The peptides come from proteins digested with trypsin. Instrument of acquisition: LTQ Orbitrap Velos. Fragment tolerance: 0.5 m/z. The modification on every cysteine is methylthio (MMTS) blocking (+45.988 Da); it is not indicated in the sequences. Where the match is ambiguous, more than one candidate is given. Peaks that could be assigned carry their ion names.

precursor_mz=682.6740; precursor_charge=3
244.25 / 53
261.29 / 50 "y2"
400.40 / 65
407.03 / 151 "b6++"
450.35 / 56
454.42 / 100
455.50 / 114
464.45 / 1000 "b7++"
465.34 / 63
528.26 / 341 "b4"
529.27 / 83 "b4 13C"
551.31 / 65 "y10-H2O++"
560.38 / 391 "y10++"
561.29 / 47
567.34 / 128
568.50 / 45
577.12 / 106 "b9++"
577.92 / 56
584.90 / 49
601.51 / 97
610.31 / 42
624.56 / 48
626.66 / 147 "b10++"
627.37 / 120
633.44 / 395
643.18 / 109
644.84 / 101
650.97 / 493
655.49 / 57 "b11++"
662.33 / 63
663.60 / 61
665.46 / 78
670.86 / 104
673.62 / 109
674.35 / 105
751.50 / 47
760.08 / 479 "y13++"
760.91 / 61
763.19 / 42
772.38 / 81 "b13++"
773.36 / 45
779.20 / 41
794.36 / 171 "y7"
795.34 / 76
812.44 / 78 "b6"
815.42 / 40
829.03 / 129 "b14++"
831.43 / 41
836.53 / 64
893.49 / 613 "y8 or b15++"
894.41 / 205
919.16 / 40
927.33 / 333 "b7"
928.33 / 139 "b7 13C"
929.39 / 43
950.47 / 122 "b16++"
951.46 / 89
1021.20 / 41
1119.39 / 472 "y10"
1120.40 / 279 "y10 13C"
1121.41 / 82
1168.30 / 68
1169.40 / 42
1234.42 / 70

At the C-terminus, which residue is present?
Lysine, K.

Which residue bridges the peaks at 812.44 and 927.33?
gap=114.89; residue=aspartate (D); residue mass=115.03

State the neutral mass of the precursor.
Using (m/z − 1.00728) × 3, the mass is 2045.000 Da.

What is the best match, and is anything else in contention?
RKQDFHDPEVGSFIENK
Reliability: firm

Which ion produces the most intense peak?
Ion b7++ is the peak at m/z 464.45: the first 7 residues (RKQDFHD), charge 2+.